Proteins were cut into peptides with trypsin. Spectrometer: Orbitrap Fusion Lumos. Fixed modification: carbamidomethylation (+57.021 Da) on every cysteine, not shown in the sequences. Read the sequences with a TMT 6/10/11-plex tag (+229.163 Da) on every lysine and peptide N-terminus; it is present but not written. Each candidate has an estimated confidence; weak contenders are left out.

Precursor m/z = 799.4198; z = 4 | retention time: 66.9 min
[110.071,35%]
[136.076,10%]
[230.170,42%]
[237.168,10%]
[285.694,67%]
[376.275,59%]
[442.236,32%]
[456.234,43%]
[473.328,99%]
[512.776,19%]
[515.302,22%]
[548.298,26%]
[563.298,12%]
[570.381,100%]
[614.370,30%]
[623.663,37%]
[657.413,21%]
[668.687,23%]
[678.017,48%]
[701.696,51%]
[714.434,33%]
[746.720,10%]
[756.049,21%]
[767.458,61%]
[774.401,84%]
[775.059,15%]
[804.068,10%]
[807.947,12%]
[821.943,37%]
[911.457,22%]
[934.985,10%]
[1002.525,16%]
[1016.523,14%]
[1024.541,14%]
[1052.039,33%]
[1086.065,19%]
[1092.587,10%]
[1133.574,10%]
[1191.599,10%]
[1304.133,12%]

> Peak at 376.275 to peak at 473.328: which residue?
Subtraction gives 97.053, which matches the residue mass of proline (P) (97.053).

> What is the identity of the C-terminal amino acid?
K, lysine.

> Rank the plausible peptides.
VGEVCHITCKPEYAYGSAGSPPK
P(correct): 0.99

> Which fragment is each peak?
110.07: immonium H; 136.08: immonium Y; 230.17: tag ion; 237.17: y2++; 285.69: y3++; 376.28: y1; 456.23: b6++; 473.33: y2; 512.78: b7++; 515.30: b3; 548.30: b10+++; 563.30: b8++; 570.38: y3; 614.37: b4; 623.66: b12+++; 657.41: y4; 678.02: b13+++; 701.70: b14+++; 714.43: y5; 756.05: b15+++; 767.46: y6-H2O; 774.40: b5; 775.06: b16+++; 804.07: b17+++; 821.94: b10++; 911.46: b6; 934.99: b12++; 1016.52: b13++; 1024.54: b7; 1052.04: b14++; 1086.07: y16++; 1092.59: y9; 1133.57: b15++; 1304.13: b20-H2O++

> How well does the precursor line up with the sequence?
The m/z should be 799.4200 in theory, so the error is -0.2 ppm.

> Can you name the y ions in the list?
y1, y2, y3, y4, y5, y9 and y16.